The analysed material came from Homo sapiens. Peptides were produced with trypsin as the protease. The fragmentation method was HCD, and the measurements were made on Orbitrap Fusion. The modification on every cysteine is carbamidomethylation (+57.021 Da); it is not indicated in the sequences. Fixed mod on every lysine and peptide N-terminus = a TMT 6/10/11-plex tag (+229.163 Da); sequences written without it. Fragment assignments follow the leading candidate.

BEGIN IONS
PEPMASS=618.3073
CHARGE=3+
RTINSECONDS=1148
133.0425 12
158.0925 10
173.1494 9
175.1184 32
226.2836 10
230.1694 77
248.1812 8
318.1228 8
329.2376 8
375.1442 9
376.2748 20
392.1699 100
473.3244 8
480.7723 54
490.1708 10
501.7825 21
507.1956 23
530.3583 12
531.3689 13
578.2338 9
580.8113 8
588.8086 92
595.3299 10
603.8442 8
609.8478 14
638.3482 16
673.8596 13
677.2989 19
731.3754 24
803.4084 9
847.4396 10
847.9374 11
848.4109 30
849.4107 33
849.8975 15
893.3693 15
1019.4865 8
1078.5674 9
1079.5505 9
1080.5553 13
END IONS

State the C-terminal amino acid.
That is arginine (R).

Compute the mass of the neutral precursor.
Multiplying (m/z − 1.00728) by 3 gives a neutral mass of 1851.900 Da.

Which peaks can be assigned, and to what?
{"y1+": 175.1184, "y3+": 392.1699, "y4+": 507.1956, "y5+": 578.2338, "y6+": 677.2989, "y8+": 893.3693, "b4++": 480.7723, "b6++": 588.8086, "b7++": 638.3482, "b8++": 673.8596, "b9++": 731.3754, "y1-NH3+": 158.0925, "y2-NH3+": 318.1228, "y3-NH3+": 375.1442, "y4-NH3+": 490.1708, "immonium C(cam)": 133.0425, "intact tag": 230.1694}

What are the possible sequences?
EKEDTDVADGCR
P(correct): 99%

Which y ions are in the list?
y1, y3, y4, y5, y6 and y8.

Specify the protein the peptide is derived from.
Protein AHNAK2 (AHNAK2, Q8IVF2), residues 215 to 226.

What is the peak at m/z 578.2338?
The ion at m/z 578.2338 is y5+, corresponding to the last 5 residues (ADGCR), charge 1+.